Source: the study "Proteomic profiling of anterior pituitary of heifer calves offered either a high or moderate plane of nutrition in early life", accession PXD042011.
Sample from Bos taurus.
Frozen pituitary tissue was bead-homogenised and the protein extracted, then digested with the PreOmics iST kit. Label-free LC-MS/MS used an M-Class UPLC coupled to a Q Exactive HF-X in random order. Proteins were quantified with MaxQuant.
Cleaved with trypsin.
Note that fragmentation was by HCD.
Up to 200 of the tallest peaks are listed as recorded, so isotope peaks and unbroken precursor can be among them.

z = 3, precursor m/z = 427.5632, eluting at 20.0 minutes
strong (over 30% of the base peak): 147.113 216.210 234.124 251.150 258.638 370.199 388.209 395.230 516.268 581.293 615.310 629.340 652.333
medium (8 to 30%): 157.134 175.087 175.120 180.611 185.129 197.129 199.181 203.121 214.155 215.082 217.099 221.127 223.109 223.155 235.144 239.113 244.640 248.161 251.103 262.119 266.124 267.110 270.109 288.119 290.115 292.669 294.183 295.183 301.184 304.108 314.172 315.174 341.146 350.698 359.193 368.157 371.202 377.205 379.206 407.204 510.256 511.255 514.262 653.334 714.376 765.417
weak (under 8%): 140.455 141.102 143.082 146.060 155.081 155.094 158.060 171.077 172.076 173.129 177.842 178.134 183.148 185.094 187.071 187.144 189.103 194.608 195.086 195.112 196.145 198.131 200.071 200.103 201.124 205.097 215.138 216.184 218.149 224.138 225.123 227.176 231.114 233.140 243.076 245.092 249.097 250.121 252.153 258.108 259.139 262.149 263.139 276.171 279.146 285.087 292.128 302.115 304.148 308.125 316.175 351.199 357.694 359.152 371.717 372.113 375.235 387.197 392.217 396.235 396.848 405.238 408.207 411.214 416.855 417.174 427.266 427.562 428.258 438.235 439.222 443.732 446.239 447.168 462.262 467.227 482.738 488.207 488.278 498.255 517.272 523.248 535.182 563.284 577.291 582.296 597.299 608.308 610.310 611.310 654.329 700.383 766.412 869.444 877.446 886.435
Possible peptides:
1. HLHQLAADTFK (99%)
Mods: none; Precursor mass error: +0.4 ppm; Intensity explained: 43%; Peptide ends: one end was not made by the enzyme; Order not fixed by the main ion series: H1-L2
Ions assigned: 370.199 is b3-H2O+, 147.113 is y1+, 652.333 is y6+, 251.150 is b2+, 258.638 is b4++, 581.293 is y5+, 516.268 is b4+, 388.209 is b3+, 395.230 is y3+, 294.183 is y2+, 185.129 is int. LA, 157.134 is int. LA-CO, 371.202 is b3-H2O+ isotope, 510.256 is y4+, 653.334 is y6+ isotope, 350.698 is b6++, 223.155 is a2+, 765.417 is y7+, 270.109 is int. ADT-H2O, 288.119 is int. ADT, 266.124 is int. HQ, 295.183 is y2+ isotope, 511.255 is y4+ isotope, 379.206 is int. LHQ, 252.153 is b2+ isotope, 582.296 is y5+ isotope, 259.139 is b4++ isotope, 194.608 is b3++, 258.108 is int. AAD, 396.235 is y3+ isotope, 143.082 is int. AA, 443.732 is b8++, 233.140 is b2-H2O+, 563.284 is y5-H2O+, 351.199 is b6++ isotope, 517.272 is b4+ isotope, 438.235 is y8-H2O++, 250.121 is b4-NH3++, 276.171 is y2-H2O+, 498.255 is b4-H2O+, 700.383 is b6+, 427.562 is precursor+++, 187.071 is int. AD, 195.112 is b3++ isotope